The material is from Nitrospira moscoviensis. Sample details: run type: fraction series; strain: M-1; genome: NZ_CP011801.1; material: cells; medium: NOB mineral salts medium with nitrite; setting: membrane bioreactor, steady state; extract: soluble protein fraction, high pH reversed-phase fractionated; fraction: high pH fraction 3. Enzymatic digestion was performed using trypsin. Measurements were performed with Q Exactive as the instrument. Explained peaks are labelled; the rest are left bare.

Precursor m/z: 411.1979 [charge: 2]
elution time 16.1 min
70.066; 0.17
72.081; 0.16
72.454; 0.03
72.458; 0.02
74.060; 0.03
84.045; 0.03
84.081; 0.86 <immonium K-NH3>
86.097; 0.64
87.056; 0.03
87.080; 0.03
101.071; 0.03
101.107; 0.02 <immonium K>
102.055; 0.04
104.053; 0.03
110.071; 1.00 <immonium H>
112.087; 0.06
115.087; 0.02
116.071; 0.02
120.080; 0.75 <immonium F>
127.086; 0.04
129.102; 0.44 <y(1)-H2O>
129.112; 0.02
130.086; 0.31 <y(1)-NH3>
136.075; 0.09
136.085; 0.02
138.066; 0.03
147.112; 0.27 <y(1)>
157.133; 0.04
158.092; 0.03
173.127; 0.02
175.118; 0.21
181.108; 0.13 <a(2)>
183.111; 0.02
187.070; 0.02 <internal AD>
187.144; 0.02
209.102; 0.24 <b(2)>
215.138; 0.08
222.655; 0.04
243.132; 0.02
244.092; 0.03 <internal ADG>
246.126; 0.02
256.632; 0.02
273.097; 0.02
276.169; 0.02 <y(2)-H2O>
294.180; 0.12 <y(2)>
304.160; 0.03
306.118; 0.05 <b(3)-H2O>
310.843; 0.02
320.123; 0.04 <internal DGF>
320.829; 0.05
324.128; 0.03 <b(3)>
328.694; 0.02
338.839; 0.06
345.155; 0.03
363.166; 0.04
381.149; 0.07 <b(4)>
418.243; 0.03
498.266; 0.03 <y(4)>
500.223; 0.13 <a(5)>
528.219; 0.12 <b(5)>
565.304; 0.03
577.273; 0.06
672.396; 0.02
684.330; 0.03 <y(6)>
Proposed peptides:
  HADGFFK: 99%
Modified residues: none
Calculated mass: 820.3868 Da
Share of listed intensity explained: 66%
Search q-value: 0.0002
Protein match: Uncharacterized protein (NITMOv2_1370, A0A0K2GB31)
Location: 98-104
Measured neutral mass: 820.381 Da
Order not shown by the fragments: none